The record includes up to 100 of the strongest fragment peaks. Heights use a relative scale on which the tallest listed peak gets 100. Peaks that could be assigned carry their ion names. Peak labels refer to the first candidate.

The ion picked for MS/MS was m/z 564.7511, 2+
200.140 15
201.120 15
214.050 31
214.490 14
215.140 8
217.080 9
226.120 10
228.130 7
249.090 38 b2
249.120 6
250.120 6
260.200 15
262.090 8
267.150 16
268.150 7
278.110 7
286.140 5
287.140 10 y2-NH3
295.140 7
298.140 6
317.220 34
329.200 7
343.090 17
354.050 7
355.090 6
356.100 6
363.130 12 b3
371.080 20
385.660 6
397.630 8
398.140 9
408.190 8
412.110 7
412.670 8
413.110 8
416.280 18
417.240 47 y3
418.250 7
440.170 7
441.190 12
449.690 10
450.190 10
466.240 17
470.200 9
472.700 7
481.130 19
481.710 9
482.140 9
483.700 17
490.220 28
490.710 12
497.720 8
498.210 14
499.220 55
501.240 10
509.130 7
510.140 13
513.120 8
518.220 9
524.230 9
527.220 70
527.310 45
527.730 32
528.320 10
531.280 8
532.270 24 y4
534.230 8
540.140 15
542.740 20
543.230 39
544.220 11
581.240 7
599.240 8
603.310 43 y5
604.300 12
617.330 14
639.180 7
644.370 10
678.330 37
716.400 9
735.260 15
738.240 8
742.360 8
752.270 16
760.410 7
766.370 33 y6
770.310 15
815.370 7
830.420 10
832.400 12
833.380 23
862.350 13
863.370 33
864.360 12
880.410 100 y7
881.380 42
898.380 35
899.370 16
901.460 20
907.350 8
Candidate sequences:
* TM[Oxidation]NYADIER (almost certain)
Explained intensity: 19%; Observed mass: 1127.488 Da; Termini: one end was not made by the enzyme

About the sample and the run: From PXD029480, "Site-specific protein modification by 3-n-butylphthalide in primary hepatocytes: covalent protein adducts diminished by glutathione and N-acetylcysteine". Organism: Rattus norvegicus. Primary rat hepatocyte proteins digested and analysed by LC-MS/MS on a Q Exactive HF-X to identify 3-OH-NBP-modified Cys, Lys and Ser sites. The digesting enzyme was trypsin. The instrument was Q Exactive HF-X.